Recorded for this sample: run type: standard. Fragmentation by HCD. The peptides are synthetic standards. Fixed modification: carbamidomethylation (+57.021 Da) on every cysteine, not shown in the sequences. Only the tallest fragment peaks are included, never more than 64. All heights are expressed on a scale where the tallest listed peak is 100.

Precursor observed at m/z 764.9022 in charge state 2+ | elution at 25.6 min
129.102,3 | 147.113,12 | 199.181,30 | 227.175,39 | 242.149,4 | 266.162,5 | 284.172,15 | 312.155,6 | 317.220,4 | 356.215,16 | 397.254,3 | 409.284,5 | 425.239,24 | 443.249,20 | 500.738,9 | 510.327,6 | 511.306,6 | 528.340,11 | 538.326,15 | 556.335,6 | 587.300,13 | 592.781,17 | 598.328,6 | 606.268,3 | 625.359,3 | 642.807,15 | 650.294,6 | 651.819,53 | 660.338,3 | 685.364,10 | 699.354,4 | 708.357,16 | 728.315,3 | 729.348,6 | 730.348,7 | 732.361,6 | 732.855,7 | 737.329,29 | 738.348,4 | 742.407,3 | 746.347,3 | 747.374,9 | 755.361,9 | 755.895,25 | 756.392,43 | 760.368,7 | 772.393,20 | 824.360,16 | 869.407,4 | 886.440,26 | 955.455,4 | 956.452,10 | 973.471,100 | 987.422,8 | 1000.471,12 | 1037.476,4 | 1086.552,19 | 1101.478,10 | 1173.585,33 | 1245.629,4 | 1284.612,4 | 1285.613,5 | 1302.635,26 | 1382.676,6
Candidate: LLESISNSSSNIHK (0.99)
Elemental formula: C64H109N19O24; Monoisotopic mass: 1527.7893 Da; Residues whose order the peaks leave open: none
Fragment assignments:
| m/z | ion |
|---|---|
| 129.102 | y1-H2O |
| 147.113 | y1 |
| 199.181 | a2 |
| 227.175 | b2 |
| 266.162 | y2-H2O |
| 284.172 | y2 |
| 356.215 | b3 |
| 397.254 | y3 |
| 425.239 | b4-H2O |
| 443.249 | b4 |
| 511.306 | y4 |
| 528.340 | a5 |
| 538.326 | b5-H2O |
| 556.335 | b5 |
| 587.300 | y11++ |
| 598.328 | y5 |
| 625.359 | b6-H2O |
| 642.807 | y12-H2O++ |
| 651.819 | y12++ |
| 685.364 | y6 |
| 699.354 | y13-H2O++ |
| 708.357 | y13++ |
| 755.361 | y7-NH3 |
| 755.895 | parent-H2O++ |
| 756.392 | parent-NH3++ |
| 772.393 | y7 |
| 869.407 | y8-NH3 |
| 886.440 | y8 |
| 955.455 | y9-H2O |
| 956.452 | y9-NH3 |
| 973.471 | y9 |
| 1086.552 | y10 |
| 1173.585 | y11 |
| 1245.629 | b12 |
| 1284.612 | y12-H2O |
| 1285.613 | y12-NH3 |
| 1302.635 | y12 |
| 1382.676 | b13 |